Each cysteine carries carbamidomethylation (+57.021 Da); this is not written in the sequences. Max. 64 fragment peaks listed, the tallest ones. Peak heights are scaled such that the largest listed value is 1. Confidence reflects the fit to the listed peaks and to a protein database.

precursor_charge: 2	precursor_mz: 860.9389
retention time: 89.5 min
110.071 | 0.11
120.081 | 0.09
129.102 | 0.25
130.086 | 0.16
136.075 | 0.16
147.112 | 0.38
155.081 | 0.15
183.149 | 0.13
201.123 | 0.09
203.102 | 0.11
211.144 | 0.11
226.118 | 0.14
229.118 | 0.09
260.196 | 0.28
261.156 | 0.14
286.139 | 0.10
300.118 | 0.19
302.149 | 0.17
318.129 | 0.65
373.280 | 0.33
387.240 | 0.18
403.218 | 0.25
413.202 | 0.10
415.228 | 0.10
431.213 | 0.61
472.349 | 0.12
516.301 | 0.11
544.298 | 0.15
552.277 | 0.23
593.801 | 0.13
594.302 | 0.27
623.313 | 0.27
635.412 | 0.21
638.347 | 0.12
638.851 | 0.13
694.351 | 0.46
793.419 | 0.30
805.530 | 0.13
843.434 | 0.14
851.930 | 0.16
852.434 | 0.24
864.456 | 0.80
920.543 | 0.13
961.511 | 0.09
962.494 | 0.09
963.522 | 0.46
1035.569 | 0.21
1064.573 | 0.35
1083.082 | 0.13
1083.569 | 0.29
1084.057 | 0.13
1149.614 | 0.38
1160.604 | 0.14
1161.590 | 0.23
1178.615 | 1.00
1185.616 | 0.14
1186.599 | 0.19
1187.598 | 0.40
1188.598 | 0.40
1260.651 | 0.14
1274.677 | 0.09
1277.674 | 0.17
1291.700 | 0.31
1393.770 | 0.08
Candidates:
* LGDGTQNDDGIYVLLK (confidence 0.99)
PTMs: none
Calculated mass: 1719.8679 Da
Precursor error: -2.7 ppm
Matched intensity: 23%
Measured neutral mass: 1719.863 Da
Stretches of unproven order: L1-D3, G4-T5, D9-I11
Fragment assignments: 147.112 y1, 260.196 y2, 373.280 y3, 472.349 y4, 635.412 y5, 920.543 y8, 1035.569 y9, 1149.614 y10, 1277.674 y11, 286.139 b3, 129.102 y1-H2O, 130.086 y1-NH3, 1260.651 y11-NH3, 851.930 precursor-H2O++, 852.434 precursor-NH3++, 136.075 immonium Y
Likely interfering peptide: TTDLINTVAVAAGSNFK (2+, m/z 861.45): 203.102 b2, 318.129 b3, 431.213 b4, 544.298 b5, 552.277 y5, 623.313 y6, 694.351 y7, 793.419 y8, 864.456 y9, 963.522 y10, 1064.573 y11, 1178.615 y12, 1291.700 y13

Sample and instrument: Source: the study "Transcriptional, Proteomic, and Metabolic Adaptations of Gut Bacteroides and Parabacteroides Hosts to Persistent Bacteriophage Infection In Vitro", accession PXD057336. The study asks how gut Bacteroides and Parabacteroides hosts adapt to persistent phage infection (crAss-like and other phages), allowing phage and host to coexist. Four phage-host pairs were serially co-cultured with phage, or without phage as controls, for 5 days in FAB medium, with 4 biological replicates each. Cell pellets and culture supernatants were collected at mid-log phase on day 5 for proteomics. Digestion protease: trypsin. Data were collected with HCD fragmentation on Orbitrap Exploris 480.